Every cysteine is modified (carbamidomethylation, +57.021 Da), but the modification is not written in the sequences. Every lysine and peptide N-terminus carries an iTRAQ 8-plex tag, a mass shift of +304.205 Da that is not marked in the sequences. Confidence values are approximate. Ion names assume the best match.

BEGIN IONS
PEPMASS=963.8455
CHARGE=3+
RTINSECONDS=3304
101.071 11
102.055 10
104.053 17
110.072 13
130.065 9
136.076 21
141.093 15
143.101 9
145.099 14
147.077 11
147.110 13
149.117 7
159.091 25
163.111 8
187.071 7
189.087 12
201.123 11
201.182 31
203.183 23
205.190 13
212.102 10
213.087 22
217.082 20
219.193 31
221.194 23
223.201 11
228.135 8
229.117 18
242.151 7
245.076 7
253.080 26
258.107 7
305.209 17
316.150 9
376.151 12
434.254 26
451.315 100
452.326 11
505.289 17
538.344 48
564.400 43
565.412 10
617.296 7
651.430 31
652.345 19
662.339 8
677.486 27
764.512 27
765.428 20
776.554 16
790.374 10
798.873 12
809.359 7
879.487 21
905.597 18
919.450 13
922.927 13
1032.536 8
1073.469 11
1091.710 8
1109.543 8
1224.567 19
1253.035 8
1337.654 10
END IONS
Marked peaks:
451.315,y1
564.400,y2
677.486,y3
776.554,y4
905.597,y5
1091.710,y7
434.254,b1
505.289,b2
879.487,b5
1109.543,b7
1224.567,b8
1337.654,b9
316.150,int(SVE)
102.055,Imm-E
104.053,Imm-M
Sequence: EAFLNN[+0.9840]DDLGDSMASVEVLIK (strong)
PTMs: deamidation on N6 | Theoretical neutral mass: 2888.4939 Da | Error: +7.2 ppm | Cleavages seen: 12 of 20 | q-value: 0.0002 | Stretches of unproven order: F3-N5, N6-D7, G10-A14, S15-V16

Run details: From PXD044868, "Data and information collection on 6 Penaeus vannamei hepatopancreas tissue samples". Organism: Penaeus vannamei. Experimental condition: material: hepatopancreas; treatment: white spot syndrome virus infection; time: 12 h post infection. Proteolysis: trypsin. Instrument for these spectra: Q Exactive HF.